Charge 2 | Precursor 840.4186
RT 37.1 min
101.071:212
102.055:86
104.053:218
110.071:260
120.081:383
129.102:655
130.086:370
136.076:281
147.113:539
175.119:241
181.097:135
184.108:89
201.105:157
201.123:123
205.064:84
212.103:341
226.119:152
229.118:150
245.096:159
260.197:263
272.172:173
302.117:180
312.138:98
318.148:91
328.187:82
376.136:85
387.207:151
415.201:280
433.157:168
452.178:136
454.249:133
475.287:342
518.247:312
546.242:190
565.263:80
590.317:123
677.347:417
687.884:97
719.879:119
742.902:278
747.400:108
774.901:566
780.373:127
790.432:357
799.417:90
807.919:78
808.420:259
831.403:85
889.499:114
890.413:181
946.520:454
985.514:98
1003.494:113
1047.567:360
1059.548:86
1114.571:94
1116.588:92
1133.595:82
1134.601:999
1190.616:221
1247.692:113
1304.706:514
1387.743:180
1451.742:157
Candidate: MPM(+15.99)GLSTGVISDSQIK
Reliability: good, 90%
Alternative assignments: M(+15.99)PMGLSTGVISDSQIK (speculative, 10%)
The site of the modification is ambiguous.
Modified residues: oxidation on M3
Molecular formula: C70H122N18O25S2
Precursor error: -2.6 ppm
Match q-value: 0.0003
Source protein: Coagulation factor V (F5, O88783)
Location: 1868-1883
Protein's organism: Mus musculus
Precursor neutral mass: 1678.823 Da
Stretches of unproven order: S13-Q14
Fragment annotation under the best match:
101.071:212 "imm Q"
102.055:86 "unassigned"
104.053:218 "imm M"
110.071:260 "unassigned"
120.081:383 "unassigned"
129.102:655 "y1-H2O"
130.086:370 "y1-NH3"
136.076:281 "unassigned"
147.113:539 "y1"
175.119:241 "unassigned"
181.097:135 "unassigned"
184.108:89 "unassigned"
201.105:157 "a2"
201.123:123 "internal-LS"
205.064:84 "internal-M(+15.99)G"
212.103:341 "unassigned"
226.119:152 "unassigned"
229.118:150 "unassigned"
245.096:159 "internal-PM(+15.99)"
260.197:263 "y2"
272.172:173 "unassigned"
302.117:180 "internal-PM(+15.99)G"
312.138:98 "b3-CH4SO"
318.148:91 "internal-M(+15.99)GL"
328.187:82 "unassigned"
376.136:85 "b3"
387.207:151 "unassigned"
415.201:280 "internal-PM(+15.99)GL"
433.157:168 "b4"
452.178:136 "unassigned"
454.249:133 "unassigned"
475.287:342 "y4"
518.247:312 "a5"
546.242:190 "b5"
565.263:80 "unassigned"
590.317:123 "y5"
677.347:417 "y6"
687.884:97 "unassigned"
719.879:119 "unassigned"
742.902:278 "y15-CH4SO 2+"
747.400:108 "unassigned"
774.901:566 "y15 2+"
780.373:127 "unassigned"
790.432:357 "y7"
799.417:90 "unassigned"
807.919:78 "unassigned"
808.420:259 "prec-CH4SO 2+"
831.403:85 "unassigned"
889.499:114 "y8"
890.413:181 "b9"
946.520:454 "y9"
985.514:98 "unassigned"
1003.494:113 "b10"
1047.567:360 "y10"
1059.548:86 "unassigned"
1114.571:94 "unassigned"
1116.588:92 "y11-H2O"
1133.595:82 "unassigned"
1134.601:999 "y11"
1190.616:221 "unassigned"
1247.692:113 "y12"
1304.706:514 "y13"
1387.743:180 "y14-CH4SO"
1451.742:157 "y14"

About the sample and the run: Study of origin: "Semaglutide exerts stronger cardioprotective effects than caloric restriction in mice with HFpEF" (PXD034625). The biological material was derived from Mus musculus. Sample details: material: blood plasma. Cleaved with trypsin. Note that fragmentation was by HCD.